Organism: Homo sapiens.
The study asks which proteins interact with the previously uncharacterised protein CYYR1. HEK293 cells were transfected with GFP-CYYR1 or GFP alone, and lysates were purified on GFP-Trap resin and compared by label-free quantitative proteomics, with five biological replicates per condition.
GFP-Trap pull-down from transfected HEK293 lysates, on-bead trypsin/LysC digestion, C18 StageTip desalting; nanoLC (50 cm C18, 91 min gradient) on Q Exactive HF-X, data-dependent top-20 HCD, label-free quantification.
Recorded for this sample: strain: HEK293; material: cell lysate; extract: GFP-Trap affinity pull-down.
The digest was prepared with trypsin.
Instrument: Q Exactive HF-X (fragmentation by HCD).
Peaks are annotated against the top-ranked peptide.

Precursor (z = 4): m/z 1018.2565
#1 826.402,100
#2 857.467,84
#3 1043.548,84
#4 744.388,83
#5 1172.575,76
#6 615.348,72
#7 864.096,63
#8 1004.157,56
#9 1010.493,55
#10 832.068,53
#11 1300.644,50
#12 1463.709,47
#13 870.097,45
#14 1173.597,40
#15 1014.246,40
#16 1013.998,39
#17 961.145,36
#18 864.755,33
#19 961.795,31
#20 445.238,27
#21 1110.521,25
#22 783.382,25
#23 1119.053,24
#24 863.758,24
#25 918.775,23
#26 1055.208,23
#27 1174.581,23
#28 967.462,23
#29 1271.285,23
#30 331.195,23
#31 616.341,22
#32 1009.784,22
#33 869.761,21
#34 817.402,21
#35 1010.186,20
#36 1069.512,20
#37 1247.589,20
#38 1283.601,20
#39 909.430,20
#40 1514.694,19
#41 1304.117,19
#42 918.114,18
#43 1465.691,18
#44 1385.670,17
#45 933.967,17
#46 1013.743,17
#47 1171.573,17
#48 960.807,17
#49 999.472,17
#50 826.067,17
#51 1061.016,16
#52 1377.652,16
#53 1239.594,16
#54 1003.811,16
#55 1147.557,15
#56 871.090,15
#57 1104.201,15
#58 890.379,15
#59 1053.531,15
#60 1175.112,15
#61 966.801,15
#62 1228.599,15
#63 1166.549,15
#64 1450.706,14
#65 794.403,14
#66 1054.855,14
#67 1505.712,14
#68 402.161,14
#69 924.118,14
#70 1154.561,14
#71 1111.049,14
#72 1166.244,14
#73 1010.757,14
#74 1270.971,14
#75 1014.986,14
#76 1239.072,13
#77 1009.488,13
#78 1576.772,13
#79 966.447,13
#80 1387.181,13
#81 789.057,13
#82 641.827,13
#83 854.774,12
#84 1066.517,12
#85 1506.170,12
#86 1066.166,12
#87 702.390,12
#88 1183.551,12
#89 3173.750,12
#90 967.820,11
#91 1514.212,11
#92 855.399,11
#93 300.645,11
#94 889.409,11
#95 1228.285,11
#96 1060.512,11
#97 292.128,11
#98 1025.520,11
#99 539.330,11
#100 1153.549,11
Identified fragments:
ion	m/z
internal YQ	292.128
y3	331.195
y4	445.238
y6	615.348
y11-H2O 2+	641.827
y7	744.388
b21 3+	789.057
b22 3+	832.068
y8	857.467
b23 3+	869.761
b23 3+ 13C	870.097
b8-H2O	890.379
b24 3+	924.118
b25 3+	966.801
precursor-H2O 4+	1013.743
precursor-NH3 4+	1013.998
precursor-NH3 4+ 13C	1014.246
y9-H2O	1025.520
y9	1043.548
y27 3+	1054.855
b19-H2O 2+	1060.512
b19-NH3 2+	1061.016
b19 2+	1069.512
b20-NH3 2+	1110.521
b20 2+	1119.053
y10-H2O	1154.561
b30 3+	1171.573
y10	1172.575
b21-NH3 2+	1174.581
b22-NH3 2+	1239.072
b22 2+	1247.589
y33 3+	1270.971
y11-NH3	1283.601
y11	1300.644
b24 2+	1385.670
y12	1463.709
b26-NH3 2+	1505.712
b26 2+	1514.212
y13	1576.772
Leading candidate: QMEGIYADIPVRRPESSAHVQELYQEWLEGINSPK (fairly high, 90%)
Modifications: none
Formula: C180H277N49O57S
Calculated monoisotopic mass: 4069.0004 Da
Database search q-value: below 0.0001
Order not shown by the fragments: Q1-M2, E3-D8, I9-H19, S33-K35